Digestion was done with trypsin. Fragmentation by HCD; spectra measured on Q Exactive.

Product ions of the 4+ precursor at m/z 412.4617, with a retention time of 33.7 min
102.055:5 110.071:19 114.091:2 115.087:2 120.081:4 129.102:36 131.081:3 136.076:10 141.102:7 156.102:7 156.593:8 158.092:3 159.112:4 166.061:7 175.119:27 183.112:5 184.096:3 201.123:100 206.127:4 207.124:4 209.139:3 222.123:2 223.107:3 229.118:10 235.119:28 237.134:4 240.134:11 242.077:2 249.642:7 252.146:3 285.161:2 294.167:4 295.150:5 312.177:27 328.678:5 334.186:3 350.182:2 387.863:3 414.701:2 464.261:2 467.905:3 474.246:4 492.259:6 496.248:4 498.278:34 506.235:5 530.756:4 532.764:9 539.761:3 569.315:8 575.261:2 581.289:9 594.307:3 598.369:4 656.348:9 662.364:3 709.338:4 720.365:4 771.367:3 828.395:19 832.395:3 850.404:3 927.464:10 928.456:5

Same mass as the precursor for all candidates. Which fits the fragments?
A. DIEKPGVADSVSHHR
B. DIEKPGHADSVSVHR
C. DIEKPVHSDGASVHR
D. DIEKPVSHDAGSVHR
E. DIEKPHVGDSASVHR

Candidate E. Totals of matched b and y ions: 7 for A, 10 for B, 15 for C, 10 for D and 21 for E.

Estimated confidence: firm
Peak assignments: E immonium = 102.055 | H immonium = 110.071 | y2²⁺ = 156.593 | y1-NH3 = 158.092 | y1 = 175.119 | a2 = 201.123 | y3²⁺ = 206.127 | int(HV-CO) = 209.139 | b2 = 229.118 | b4-NH3²⁺ = 235.119 | int(HV) = 237.134 | y4²⁺ = 249.642 | y5²⁺ = 285.161 | y2-H2O = 294.167 | y2-NH3 = 295.150 | y2 = 312.177 | y6²⁺ = 328.678 | int(PHV) = 334.186 | y11³⁺ = 387.863 | y8²⁺ = 414.701 | int(EKPH) = 492.259 | b9²⁺ = 496.248 | y4 = 498.278 | int(PHVGD) = 506.235 | b10-H2O²⁺ = 530.756 | y10²⁺ = 532.764 | b10²⁺ = 539.761 | y5 = 569.315 | y11²⁺ = 581.289 | y6 = 656.348 | b6 = 720.365 | y7 = 771.367 | y8 = 828.395 | y9 = 927.464